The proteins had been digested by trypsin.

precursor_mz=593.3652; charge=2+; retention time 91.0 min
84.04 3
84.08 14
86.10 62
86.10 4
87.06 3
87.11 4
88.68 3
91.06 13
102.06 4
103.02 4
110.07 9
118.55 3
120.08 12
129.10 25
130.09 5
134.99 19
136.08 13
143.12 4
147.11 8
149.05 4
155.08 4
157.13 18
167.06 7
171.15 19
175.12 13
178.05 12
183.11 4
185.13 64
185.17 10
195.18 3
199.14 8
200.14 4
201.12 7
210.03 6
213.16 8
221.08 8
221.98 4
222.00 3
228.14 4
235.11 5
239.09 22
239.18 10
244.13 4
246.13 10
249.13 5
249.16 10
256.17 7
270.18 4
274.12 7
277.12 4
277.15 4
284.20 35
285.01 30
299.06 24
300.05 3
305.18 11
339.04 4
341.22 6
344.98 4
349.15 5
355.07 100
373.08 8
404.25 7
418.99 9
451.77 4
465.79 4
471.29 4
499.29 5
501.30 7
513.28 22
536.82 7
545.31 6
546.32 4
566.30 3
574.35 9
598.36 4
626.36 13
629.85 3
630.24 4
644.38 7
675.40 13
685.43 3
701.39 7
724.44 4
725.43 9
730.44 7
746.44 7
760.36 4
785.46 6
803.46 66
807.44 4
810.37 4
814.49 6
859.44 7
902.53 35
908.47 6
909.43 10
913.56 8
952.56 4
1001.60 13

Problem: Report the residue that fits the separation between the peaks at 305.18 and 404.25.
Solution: With a residue mass of 99.07, valine (V) matches the gap of 99.07.

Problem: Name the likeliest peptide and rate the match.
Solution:
  LAVVGATGLVGTK	high

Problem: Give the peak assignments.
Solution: {"803.46": "y9", "185.13": "b2", "86.10": "Imm-L/I", "284.20": "b3", "902.53": "y10", "129.10": "y1-H2O", "157.13": "a2", "84.08": "Imm-K-NH3", "1001.60": "y11", "675.40": "y7", "305.18": "y3", "574.35": "y6", "147.11": "y1", "256.17": "internal VVG", "536.82": "y12^2+", "404.25": "y4", "501.30": "y11^2+", "746.44": "y8", "130.09": "y1-NH3", "270.18": "internal AVV", "228.14": "internal VGA", "451.77": "y10^2+"}

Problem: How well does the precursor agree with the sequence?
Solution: Theory gives m/z 593.3637; the error is then +2.5 ppm.

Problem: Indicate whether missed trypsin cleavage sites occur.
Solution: The peptide contains none.

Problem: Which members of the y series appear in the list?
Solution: y1, y3, y4, y6, y7, y8, y9, y10, y11 and y12.

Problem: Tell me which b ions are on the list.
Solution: b2 and b3.